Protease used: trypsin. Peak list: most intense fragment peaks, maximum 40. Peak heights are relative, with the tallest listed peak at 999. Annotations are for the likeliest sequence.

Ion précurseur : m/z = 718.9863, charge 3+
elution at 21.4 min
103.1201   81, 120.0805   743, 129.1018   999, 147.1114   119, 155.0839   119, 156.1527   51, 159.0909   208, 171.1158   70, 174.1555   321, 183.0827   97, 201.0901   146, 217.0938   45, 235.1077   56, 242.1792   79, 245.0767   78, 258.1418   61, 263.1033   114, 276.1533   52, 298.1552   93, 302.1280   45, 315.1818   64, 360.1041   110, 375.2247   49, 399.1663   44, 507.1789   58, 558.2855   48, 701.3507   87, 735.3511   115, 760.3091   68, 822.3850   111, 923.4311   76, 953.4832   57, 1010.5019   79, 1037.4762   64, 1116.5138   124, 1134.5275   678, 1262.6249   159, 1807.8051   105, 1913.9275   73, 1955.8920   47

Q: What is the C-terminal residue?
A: Lysine, K.

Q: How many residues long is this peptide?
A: A total of 19 residues.

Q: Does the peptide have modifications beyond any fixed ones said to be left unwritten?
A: No reportable modification.

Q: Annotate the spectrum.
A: 147.1114: y1 +K, 276.1533: y2 +E, 375.2247: y3 +V, 735.3511: y7, 822.3850: y8 +S, 923.4311: y9 +T, 1037.4762: y10 +N, 1134.5275: y11 +P, 1262.6249: y12 +K, 1807.8051: y16, 201.0901: b2 +EA, 129.1018: y1-18, 258.1418: y2-18, 1116.5138: y11-18, 235.1077: internal FD-28, 245.0767: internal DE, 263.1033: internal FD, 315.1818: internal WK, 360.1041: internal DED, 120.0805: immonium F, 159.0909: immonium W

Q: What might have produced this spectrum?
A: EAFDEDWKPNTSGTSDVEK
Assignment confidence: firm
Not ruled out: none

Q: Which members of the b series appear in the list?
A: b2.

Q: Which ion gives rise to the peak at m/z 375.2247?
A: m/z 375.2247 is y3: the last 3 residues (VEK), charge 1+.

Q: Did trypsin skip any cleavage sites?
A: None were missed.